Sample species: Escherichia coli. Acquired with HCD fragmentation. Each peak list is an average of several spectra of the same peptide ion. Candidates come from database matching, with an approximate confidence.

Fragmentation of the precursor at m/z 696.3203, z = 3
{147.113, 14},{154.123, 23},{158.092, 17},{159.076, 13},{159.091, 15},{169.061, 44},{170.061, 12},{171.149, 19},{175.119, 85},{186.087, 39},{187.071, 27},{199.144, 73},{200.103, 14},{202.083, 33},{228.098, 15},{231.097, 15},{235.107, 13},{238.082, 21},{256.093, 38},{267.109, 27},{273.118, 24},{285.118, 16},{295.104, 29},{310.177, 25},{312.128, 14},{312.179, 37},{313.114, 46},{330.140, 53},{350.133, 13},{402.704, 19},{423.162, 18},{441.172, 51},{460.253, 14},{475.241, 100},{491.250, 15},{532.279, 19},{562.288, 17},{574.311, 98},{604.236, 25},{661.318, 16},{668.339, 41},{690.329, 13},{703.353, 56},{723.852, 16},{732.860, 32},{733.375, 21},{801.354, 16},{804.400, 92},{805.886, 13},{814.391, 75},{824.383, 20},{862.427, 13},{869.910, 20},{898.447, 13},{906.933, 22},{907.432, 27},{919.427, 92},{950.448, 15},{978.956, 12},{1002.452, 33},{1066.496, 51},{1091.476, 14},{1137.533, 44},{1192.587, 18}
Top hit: EGSGQYEK[Propionamide]AFDTEVYHR (99%)
PTMs: propionamide on K8; Chemical formula: C91H131N25O32; Calculated mass: 2085.9392 Da; Matched intensity: 59%; Bonds covered: 11 of 16; Protein match: 3-isopropylmalate dehydrogenase (leuB, P30125); Species: Escherichia coli; Residues whose order the peaks leave open: E1-G2, G4-K8
Explained peaks:
mz,ion
175.12,y1
312.18,y2
475.24,y3
574.31,y4
703.35,y5
804.40,y6
402.70,y6++
919.43,y7
1066.50,y8
1137.53,y9
907.43,y14++
187.07,b2
158.09,y1-NH3
805.89,y12-H2O++
869.91,y13-H2O++
169.06,b2-H2O
256.09,b3-H2O
313.11,b4-H2O
441.17,b5-H2O
604.24,b6-H2O
159.08,a2
186.09,int. GQ
202.08,int. GSG
231.10,int. TE
273.12,int. SGQ
330.14,int. GSGQ